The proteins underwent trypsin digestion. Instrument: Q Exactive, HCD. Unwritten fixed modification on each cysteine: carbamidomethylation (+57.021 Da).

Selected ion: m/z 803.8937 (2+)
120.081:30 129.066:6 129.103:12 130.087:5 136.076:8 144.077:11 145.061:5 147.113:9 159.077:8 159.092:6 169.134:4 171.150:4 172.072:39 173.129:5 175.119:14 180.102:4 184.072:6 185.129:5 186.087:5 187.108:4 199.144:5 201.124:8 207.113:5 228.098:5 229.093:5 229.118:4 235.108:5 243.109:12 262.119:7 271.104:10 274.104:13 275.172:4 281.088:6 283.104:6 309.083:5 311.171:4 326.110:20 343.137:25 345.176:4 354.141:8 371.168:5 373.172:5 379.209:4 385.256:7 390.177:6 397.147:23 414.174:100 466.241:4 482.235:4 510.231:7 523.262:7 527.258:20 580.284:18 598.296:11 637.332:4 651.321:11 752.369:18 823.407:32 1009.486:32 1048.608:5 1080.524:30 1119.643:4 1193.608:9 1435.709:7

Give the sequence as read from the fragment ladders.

Converting the precursor at m/z 803.8937 (2+) to neutral mass gives 1605.773 Da.

Reading the y ions from the C-terminus, with water plus a proton (19.018) as the start:
y1 175.119: +156.101 = R
y3 379.209: +204.090 = tentatively F + G, order unknown
y4 466.241: +87.032 = S
y5 523.262: +57.021 = G
y6 580.284: +57.022 = G
y7 651.321: +71.037 = A
y8 752.369: +101.048 = T
y9 823.407: +71.038 = A
y10 1009.486: +186.079 = W
y11 1080.524: +71.038 = A
y12 1193.608: +113.084 = L/I
y 1435.709: +242.101 = tentatively N + Q, order unknown
Interval from the last y ion to the full peptide (MH+): 171.07 = tentatively G + N, order unknown

b series, N-terminal end first, starting from the mass of a proton (1.007):
b 172.072: +171.065 = tentatively G + N, order unknown
b 229.093: +57.021 = G
b 343.137: +114.044 = N
b 414.174: +71.037 = A
b 527.258: +113.084 = L/I
b 598.296: +71.038 = A

The steps fix [171.065]GNALAWATAGGS[204.090]R, where a mass stands for residues that they leave open. Mass does not tell L from I, so L stands for either.

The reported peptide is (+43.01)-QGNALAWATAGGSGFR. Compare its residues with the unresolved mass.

Gap 171.065 -> (+43.01)-Q (171.064)
Gap 204.090 -> GF (204.090)
Its calculated mass is 1605.765 Da, and the precursor gives 1605.773.

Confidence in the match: strong
Assignments: 120.081 imm. F, 129.066 internal-AG, 144.077 a1, 145.061 internal-GS, 159.092 imm. W, 172.072 b1, 175.119 y1, 185.129 internal-AL, 186.087 internal-NA, 229.093 b2, 243.109 internal-GNA, 326.110 b3-NH3, 343.137 b3, 379.209 y3, 397.147 b4-NH3, 414.174 b4, 466.241 y4, 510.231 b5-NH3, 523.262 y5, 527.258 b5, 580.284 y6, 598.296 b6, 651.321 y7, 752.369 y8, 823.407 y9, 1009.486 y10, 1080.524 y11, 1193.608 y12, 1435.709 y15